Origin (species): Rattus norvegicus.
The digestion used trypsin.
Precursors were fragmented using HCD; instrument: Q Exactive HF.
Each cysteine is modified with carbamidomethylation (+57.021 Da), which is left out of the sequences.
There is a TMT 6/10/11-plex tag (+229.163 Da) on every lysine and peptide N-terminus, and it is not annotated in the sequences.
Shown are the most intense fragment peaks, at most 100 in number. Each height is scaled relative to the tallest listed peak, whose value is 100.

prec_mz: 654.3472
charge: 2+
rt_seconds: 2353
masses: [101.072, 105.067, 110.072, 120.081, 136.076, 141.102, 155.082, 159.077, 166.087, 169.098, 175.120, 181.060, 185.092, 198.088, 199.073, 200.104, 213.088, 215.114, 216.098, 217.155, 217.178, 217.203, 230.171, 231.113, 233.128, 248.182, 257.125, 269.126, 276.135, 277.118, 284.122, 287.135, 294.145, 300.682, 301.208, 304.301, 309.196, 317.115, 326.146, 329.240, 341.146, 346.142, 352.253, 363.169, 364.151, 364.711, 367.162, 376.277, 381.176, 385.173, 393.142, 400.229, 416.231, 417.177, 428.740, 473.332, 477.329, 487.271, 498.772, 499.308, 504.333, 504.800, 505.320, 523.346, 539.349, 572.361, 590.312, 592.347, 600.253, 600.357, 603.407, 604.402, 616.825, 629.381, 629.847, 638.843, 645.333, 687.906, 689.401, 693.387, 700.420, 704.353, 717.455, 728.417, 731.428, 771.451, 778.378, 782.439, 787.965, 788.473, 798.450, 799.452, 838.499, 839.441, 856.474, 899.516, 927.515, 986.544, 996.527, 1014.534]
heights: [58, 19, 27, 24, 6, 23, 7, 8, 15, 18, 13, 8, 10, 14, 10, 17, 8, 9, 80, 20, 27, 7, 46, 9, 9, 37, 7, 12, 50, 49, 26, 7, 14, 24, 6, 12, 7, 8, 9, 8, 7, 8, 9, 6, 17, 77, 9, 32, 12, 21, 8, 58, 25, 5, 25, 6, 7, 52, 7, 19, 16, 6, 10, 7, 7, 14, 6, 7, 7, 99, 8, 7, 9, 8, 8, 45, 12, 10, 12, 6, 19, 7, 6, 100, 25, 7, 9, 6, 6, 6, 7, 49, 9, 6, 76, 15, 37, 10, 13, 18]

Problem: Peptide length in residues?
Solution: The peptide has 11 residues.

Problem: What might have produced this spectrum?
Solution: ADALQAGASQF, probability 99%

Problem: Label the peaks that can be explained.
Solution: 101.072 imm Q | 120.081 imm F | 166.087 y1 | 198.088 int(GAS-H2O) | 200.104 int(AGA) | 216.098 int(GAS) | 230.171 intact tag | 257.125 int(QAG) | 269.126 int(ASQ-H2O) | 276.135 y2-H2O | 277.118 y2-NH3 | 287.135 int(ASQ) | 294.145 y2 | 301.208 b1 | 363.169 y3-H2O | 364.151 y3-NH3 | 381.176 y3 | 416.231 b2 | 487.271 b3 | 572.361 a4 | 600.357 b4 | 645.333 parent-H2O++ | 700.420 a5 | 728.417 b5 | 799.452 b6 | 839.441 b7-NH3 | 856.474 b7 | 899.516 a8 | 927.515 b8 | 986.544 a9 | 996.527 b9-H2O | 1014.534 b9

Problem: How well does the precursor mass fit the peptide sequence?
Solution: Referenced to the computed m/z of 654.3433, the error is +6.0 ppm.

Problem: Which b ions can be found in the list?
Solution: b1, b2, b3, b4, b5, b6, b7, b8 and b9.

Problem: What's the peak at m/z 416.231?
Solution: m/z 416.231 corresponds to b2, i.e. the first 2 residues (AD), charge 1+.

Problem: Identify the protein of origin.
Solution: Vesicle-associated membrane protein 3 (Vamp3, P63025), residues 54 to 64 (not unique: other genes encoding it, 2).